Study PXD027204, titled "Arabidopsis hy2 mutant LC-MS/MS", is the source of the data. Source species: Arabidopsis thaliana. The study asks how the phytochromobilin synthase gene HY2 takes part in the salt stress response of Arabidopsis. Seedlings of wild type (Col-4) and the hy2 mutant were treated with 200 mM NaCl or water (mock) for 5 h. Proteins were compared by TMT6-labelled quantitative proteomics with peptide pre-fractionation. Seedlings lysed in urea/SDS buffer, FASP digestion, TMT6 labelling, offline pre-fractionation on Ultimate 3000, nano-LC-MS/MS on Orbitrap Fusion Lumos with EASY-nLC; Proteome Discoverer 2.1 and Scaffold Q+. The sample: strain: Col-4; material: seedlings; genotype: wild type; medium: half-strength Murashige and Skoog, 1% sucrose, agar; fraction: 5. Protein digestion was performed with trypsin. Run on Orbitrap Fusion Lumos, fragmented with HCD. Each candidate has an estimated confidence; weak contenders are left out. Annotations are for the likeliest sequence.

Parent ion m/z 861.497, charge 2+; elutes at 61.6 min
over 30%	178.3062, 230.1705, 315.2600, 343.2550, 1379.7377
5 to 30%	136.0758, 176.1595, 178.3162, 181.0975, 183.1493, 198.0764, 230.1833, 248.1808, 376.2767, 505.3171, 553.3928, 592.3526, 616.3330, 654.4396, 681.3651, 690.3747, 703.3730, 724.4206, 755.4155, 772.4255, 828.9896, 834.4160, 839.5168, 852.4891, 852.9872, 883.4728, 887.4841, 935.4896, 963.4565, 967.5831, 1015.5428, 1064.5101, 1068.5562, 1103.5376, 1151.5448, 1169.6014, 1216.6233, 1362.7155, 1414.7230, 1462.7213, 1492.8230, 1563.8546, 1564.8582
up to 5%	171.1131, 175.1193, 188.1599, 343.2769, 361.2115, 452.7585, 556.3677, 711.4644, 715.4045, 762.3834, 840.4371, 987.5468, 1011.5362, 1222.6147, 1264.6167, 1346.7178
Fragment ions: {"136.0758": "immonium Y", "230.1705": "tag ion", "315.2600": "a1", "343.2550": "b1", "376.2767": "y1", "505.3171": "y2", "553.3928": "b3", "592.3526": "y3", "654.4396": "b4", "681.3651": "y10-H2O 2+", "690.3747": "y10 2+", "711.4644": "b5", "755.4155": "y4", "839.5168": "b6", "852.4891": "prec-H2O 2+", "852.9872": "prec-NH3 2+", "883.4728": "y5", "967.5831": "b7", "1011.5362": "y6", "1068.5562": "y7", "1169.6014": "y8", "1346.7178": "b10", "1362.7155": "y10-NH3", "1379.7377": "y10"}
Proposed sequence: (tmt)-LPLTGQQYSEK(tmt)
Confidence: secure, 99%
Runners-up: -
Elemental formula: C72[13C]8H130N16[15N]2O23; Monoisotopic mass: 1720.9765 Da; Explained intensity: 61%; Backbone bonds with an ion: 9 of 10; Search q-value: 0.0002